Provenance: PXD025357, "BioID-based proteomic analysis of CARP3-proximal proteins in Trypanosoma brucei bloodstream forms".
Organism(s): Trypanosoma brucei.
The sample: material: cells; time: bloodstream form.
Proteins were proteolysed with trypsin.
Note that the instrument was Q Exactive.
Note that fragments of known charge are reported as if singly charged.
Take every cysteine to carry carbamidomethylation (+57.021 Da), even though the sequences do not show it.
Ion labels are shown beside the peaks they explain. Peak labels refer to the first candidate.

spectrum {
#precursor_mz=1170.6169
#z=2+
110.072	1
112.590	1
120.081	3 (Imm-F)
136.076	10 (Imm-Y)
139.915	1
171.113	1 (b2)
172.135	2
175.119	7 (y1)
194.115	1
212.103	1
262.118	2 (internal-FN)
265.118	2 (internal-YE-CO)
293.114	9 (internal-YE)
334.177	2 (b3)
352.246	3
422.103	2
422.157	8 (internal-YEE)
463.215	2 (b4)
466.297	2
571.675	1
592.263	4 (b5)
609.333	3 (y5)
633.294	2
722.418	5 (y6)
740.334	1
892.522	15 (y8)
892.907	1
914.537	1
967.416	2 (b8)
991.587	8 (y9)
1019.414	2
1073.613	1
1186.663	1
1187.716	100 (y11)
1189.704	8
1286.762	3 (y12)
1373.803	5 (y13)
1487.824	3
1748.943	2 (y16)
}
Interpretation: AVYEEFNNSVPVVGLLTAYVR (0.99)
Molecular formula: C108H166N26O32 | Precursor error: +1.3 ppm | Matched intensity: 84% | Backbone bonds with an ion: 12 of 20